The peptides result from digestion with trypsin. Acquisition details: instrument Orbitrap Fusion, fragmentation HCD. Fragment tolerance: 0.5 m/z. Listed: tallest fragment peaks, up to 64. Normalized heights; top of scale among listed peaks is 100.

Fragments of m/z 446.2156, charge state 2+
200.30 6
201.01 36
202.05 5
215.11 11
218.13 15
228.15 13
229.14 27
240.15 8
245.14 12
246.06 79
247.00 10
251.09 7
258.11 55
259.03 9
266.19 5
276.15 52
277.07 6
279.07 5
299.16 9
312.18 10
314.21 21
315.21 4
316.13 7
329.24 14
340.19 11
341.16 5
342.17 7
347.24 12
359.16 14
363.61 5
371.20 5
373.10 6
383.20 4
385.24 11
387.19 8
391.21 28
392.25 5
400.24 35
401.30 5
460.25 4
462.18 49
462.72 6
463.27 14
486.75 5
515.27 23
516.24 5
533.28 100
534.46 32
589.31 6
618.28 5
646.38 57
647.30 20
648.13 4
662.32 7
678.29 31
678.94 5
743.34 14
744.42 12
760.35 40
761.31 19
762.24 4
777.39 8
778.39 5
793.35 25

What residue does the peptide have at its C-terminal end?
Lysine, K.

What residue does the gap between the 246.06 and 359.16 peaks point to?
The match is leucine or isoleucine (L/I): gap 113.10, residue mass 113.08.

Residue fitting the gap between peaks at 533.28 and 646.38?
Peak-to-peak difference 113.10; matches leucine or isoleucine (L/I), residue mass 113.08.

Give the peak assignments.
276.15 = y(2), 391.21 = y(3), 462.18 = y(4), 533.28 = y(5), 646.38 = y(6), 760.35 = y(7), 246.06 = b(2), 359.16 = b(3), 515.27 = y(5)-H2O, 743.34 = y(7)-NH3, 228.15 = b(2)-H2O, 229.14 = b(2)-NH3, 342.17 = b(3)-NH3, 218.13 = a(2), 258.11 = y(2)-H2O or y(5)-H2O 2+, 392.25 = y(3) isotope, 534.46 = y(5) isotope, 647.30 = y(6) isotope, 761.31 = y(7) isotope

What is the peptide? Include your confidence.
MNIAADEK
ID confidence: 99%
Other contenders: nothing close

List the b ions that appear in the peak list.
b2 and b3.

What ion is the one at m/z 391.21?
At m/z 391.21 the ion is y(3), which denotes the last 3 residues (DEK), charge 1+.